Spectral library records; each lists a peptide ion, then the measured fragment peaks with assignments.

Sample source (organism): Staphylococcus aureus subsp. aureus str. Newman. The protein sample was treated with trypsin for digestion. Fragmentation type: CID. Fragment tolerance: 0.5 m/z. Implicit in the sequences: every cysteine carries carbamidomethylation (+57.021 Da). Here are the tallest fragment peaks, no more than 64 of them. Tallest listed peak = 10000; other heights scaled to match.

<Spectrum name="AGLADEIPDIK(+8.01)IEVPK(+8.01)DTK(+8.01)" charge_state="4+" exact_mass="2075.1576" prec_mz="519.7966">
<mz>197.06 242.07 256.13 285.24 313.25 352.39 358.25 398.93 429.27 442.97 469.57 470.54 473.50 487.80 501.57 502.32 503.16 507.37 510.78 544.34 550.42 556.54 557.33 564.81 576.38 588.64 595.44 597.94 601.74 604.53 606.59 607.71 612.32 613.15 620.49 629.06 632.99 648.63 650.04 655.07 656.08 664.09 668.97 669.61 670.50 671.53 672.51 678.58 685.46 703.83 704.48 705.69 722.32 737.53 754.84 755.60 760.44 790.52 824.86 846.89 875.92 882.44 883.16 918.03</mz>
<intensity>232 673 1729 315 540 420 204 1021 303 225 1029 645 247 4001 756 425 250 2056 329 778 478 257 292 839 617 7339 322 257 296 207 324 2800 10000 259 568 303 229 468 2200 402 623 204 1365 598 247 421 304 232 264 4084 1520 412 220 345 1538 586 466 2554 240 238 274 581 222 375</intensity>
<ion>"" "b3" "y2" "" "b4" "" "" "y10^3" "" "" "" "" "" "" "" "" "" "y4" "" "" "" "" "" "" "" "y15^3" "" "y10^2" "" "" "" "b17^3" "y16^3" "" "" "" "" "" "y17^3" "" "" "" "" "" "" "" "" "" "y6-18" "y12^2" "" "" "" "" "" "" "" "" "" "" "" "" "" "y16^2"</ion>
</Spectrum>
Conf.: 0.99

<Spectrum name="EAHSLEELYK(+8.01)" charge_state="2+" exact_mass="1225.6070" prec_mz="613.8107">
<mz>320.20 338.04 407.24 431.39 454.94 499.92 504.77 513.83 520.40 549.38 560.39 574.29 587.43 590.74 591.40 595.95 604.84 605.70 667.49 689.45 778.46 796.45 798.49 799.61 802.51 889.52 891.48 909.53 1026.67 1054.61 1072.59</mz>
<intensity>265 185 126 143 103 101 545 2422 111 376 183 116 107 154 175 2257 10000 115 251 356 144 155 270 117 378 992 228 153 183 195 160</intensity>
<ion>"b3-18" "" "" "y3" "" "" "y8-18^2" "y8^2" "" "y9^2" "y4" "" "" "" "" "" "prec-18^2" "" "b6" "y5" "" "b7" "" "" "y6" "y7" "b8-18" "b8" "" "" "b9"</ion>
</Spectrum>
Conf.: 0.99

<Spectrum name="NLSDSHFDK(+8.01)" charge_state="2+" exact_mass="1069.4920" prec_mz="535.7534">
<mz>200.11 211.21 224.17 228.04 242.14 295.16 310.22 373.36 382.27 413.45 417.35 422.10 446.52 465.51 466.33 471.15 472.11 474.56 477.17 478.71 483.79 490.40 491.27 494.68 497.15 498.22 499.26 500.40 501.55 502.71 503.65 504.79 506.29 507.56 508.60 509.66 510.45 513.02 514.02 517.49 518.44 519.98 520.98 523.30 524.12 525.21 526.61 527.34 598.72 613.17 614.00 640.68 641.53 654.44 655.61 669.24 676.70 725.58 756.45 825.55 842.47 843.46 844.43 916.54</mz>
<intensity>1107 265 396 1056 878 277 379 392 466 344 363 612 285 293 262 562 349 359 369 1488 1193 425 340 277 316 390 841 589 587 357 303 352 434 669 397 726 286 1053 701 2703 3926 464 296 596 501 471 10000 4282 287 275 374 307 591 326 262 302 402 320 1031 464 653 6426 323 339</intensity>
<ion>"a2" "b2-17" "" "b2" "" "" "" "" "" "" "y3" "" "" "" "" "" "" "" "" "y8^2" "" "" "" "" "" "" "b5-18" "" "" "" "" "" "" "" "" "" "" "" "" "b5" "" "" "" "" "" "" "prec-18^2" "" "" "" "" "" "y5" "b6" "" "" "" "" "y6" "" "" "y7" "y7 iso1" "b8"</ion>
</Spectrum>
Conf.: 0.99

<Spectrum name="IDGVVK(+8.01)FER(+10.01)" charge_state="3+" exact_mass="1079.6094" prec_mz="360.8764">
<mz>183.07 197.25 201.08 229.08 309.90 339.26 343.29 348.70 354.62 426.71 447.47 461.29 475.25 484.25 489.41</mz>
<intensity>291 104 434 985 101 183 110 847 219 7637 148 344 2136 10000 103</intensity>
<ion>"" "" "a2" "b2" "" "" "" "y5^2" "" "y7^2" "" "y3" "y8-18^2" "b5 or y8^2" ""</ion>
</Spectrum>
Conf.: 0.95

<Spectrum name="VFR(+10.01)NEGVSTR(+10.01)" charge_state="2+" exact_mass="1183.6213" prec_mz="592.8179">
<mz>250.16 269.13 340.25 341.27 355.27 373.23 413.33 435.64 441.32 460.88 465.39 466.34 474.51 478.87 483.27 492.20 493.11 526.49 527.52 528.42 529.42 530.42 534.39 535.61 539.53 543.51 546.57 547.38 548.16 553.57 557.47 560.54 561.49 564.51 565.51 568.59 569.75 570.69 571.46 574.52 575.41 576.52 577.62 578.44 579.49 581.14 583.54 584.37 606.37 656.51 658.45 719.42 743.50 744.56 772.51 784.56 812.51 870.56 899.56 916.67 920.65 934.52 935.52 1029.57</mz>
<intensity>399 279 574 286 248 239 297 281 1499 284 519 315 257 247 368 715 488 272 344 344 1351 373 304 621 290 287 246 264 418 242 515 269 421 310 406 334 322 529 504 3948 1454 282 415 1427 313 238 10000 1093 974 669 282 489 1195 250 637 315 545 243 264 272 301 1960 729 329</intensity>
<ion>"" "" "" "" "y3-18" "y3" "b3" "" "b8-18^2" "" "" "" "" "" "" "" "" "" "b4" "" "y5" "y5 iso1" "" "" "" "" "" "" "" "" "" "" "" "" "" "" "" "" "" "" "" "" "" "" "" "" "prec-18^2" "" "" "b5" "y6" "" "" "" "y7" "" "b7" "" "b8" "" "y8-18" "" "" ""</ion>
</Spectrum>
Conf.: 0.99